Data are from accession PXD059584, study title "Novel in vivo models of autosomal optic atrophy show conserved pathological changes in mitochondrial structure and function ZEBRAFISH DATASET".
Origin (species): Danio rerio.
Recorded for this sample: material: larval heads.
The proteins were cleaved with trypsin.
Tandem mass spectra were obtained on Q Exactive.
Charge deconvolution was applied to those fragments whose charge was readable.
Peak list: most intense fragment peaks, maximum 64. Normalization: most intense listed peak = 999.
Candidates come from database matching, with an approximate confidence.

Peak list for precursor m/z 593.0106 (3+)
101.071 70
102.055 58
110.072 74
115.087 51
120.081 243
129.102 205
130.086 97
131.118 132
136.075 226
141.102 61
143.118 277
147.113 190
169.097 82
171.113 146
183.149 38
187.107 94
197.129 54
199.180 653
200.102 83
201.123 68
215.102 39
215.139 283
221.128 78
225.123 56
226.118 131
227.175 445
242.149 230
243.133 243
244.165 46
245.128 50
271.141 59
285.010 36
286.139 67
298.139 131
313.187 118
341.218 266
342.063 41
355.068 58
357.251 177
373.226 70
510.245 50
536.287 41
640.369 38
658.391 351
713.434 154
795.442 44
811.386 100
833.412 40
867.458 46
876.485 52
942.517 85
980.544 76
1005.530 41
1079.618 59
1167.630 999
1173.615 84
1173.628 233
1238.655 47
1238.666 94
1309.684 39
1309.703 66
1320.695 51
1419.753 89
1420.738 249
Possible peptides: {"LLLQAAPQFHPGFPLK": "99%"}
Monoisotopic mass: 1776.0087 Da; Explained intensity: 57%; Cleavages seen: 9 of 15; Species: Danio rerio; Measured neutral mass: 1776.010 Da; Stretches of unproven order: L3-Q4, P7-Q8, P11-F13, P14-L15
Annotated peaks: immonium Q at 101.071; immonium H at 110.072; immonium F at 120.081; y(1)-18 at 129.102; y(1)-17 at 130.086; internal AP-28 at 141.102; y(1) at 147.113; internal AP at 169.097; a(2) at 199.180; internal QA at 200.102; internal PQ at 226.118; b(2) at 227.175; internal LQ at 242.149; internal FP at 245.128; internal QAA at 271.141; internal LQA at 313.187; y(3) at 357.251; internal PQFH at 510.245; y(6) at 658.391; y(7) at 795.442; y(8) at 942.517; y(10) at 1167.630; y(11) at 1238.666; y(12) at 1309.703; y(13)-17 at 1420.738